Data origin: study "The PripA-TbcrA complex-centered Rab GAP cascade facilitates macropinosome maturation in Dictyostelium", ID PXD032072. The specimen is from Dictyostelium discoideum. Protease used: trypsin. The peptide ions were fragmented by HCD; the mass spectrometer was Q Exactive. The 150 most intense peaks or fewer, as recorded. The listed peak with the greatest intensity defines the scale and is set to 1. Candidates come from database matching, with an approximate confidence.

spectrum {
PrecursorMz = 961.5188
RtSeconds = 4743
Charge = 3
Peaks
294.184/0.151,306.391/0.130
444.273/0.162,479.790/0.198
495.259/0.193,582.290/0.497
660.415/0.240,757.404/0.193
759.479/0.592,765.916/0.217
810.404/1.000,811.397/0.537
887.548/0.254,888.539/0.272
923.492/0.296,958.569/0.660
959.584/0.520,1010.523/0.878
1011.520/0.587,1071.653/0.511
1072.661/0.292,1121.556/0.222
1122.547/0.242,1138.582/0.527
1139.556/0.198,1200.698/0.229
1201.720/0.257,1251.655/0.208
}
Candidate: KGITFIVQALEENSTLQSIDLSSNFK, probability 99%
Modified residues: none
Theoretical neutral mass: 2881.5073 Da
Bond coverage: 15 of 25
Protein: Leucine-rich repeat-containing protein (DDB_G0293920, Q54B43)
Residues: 492-517
Organism: Dictyostelium discoideum
Measured neutral mass: 2881.535 Da
Assignments: y2 (294.18) | b8²⁺ (444.27) | b9²⁺ (479.79) | y4 (495.26) | y5 (582.29) | b6 (660.42) | b14-NH3²⁺ (757.40) | b7 (759.48) | b14²⁺ (765.92) | y7 (810.40) | b8 (887.55) | y8 (923.49) | b9 (958.57) | y9 (1010.52) | y9 iso1 (1011.52) | b10 (1071.65) | b10 iso1 (1072.66) | y10-NH3 (1121.56) | y10 (1138.58) | b11 (1200.70) | y11 (1251.66)